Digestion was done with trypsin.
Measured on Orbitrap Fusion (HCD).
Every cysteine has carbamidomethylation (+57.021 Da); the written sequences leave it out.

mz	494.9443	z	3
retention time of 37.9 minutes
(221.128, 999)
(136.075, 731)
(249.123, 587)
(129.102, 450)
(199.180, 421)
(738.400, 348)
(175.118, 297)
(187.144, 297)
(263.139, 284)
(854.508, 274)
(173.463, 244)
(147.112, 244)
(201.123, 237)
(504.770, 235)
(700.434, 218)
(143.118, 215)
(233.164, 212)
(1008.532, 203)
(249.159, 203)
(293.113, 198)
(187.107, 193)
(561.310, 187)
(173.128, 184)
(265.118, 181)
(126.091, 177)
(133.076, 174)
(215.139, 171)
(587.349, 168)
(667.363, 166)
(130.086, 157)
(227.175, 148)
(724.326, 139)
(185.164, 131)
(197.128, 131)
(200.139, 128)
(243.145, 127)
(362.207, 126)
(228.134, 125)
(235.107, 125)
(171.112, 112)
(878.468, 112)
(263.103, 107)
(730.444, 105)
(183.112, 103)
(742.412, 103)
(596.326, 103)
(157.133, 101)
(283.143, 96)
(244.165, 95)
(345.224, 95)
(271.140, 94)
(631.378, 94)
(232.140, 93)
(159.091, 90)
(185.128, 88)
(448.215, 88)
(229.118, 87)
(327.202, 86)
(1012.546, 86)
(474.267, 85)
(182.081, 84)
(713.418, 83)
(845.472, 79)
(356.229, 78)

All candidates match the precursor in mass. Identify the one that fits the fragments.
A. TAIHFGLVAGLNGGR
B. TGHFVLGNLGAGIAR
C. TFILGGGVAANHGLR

Choice C, TFILGGGVAANHGLR.

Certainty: 99%
Fragment ions: 175.118 y1, 221.128 a2, 228.134 int. LGG, 249.123 b2, 271.140 int. GGGV, 345.224 y3, 362.207 b3, 504.770 y11++, 561.310 y12++, 596.326 y5, 667.363 y6, 738.400 y7, 1008.532 y11